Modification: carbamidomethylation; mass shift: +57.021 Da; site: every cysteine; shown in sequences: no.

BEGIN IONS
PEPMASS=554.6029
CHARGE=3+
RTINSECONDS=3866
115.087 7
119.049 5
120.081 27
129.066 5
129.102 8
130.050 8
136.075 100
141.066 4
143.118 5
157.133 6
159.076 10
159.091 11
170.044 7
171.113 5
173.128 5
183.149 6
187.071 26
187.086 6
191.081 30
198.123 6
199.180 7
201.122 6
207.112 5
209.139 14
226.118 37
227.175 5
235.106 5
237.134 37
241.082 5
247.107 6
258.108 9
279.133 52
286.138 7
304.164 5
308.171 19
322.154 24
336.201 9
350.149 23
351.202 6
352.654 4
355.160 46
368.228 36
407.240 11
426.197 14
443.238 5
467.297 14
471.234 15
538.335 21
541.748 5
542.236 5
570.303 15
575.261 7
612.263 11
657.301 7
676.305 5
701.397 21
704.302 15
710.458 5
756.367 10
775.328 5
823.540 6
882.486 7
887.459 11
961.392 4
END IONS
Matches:
- YWPQEAGEYAVHVL (99%)
Mods: none
Chemical formula: C79H108N18O22
Monoisotopic mass: 1660.7886 Da
Precursor mass error: -1.0 ppm
Protein match: Filamin-A (FLNA, P21333)
Measured neutral mass: 1660.787 Da
Order taken from the database: Y1-W2, P3-Q4, G7-E8, H12-L14
Matched peaks: imm Y at 136.075, imm W at 159.091, internal EAG at 258.108, internal AVH at 308.171, a2 at 322.154, internal VHV at 336.201, b2 at 350.149, y6++ at 351.202, internal PQE at 355.160, y3 at 368.228, internal AVHV at 407.240, internal PQEA at 426.197, y4 at 467.297, internal YAVH at 471.234, y5 at 538.335, b4 at 575.261, internal PQEAGE at 612.263, a5 at 676.305, y6 at 701.397, b5 at 704.302, y8 at 887.459

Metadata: Taxonomy: Homo sapiens. Fragmented using HCD.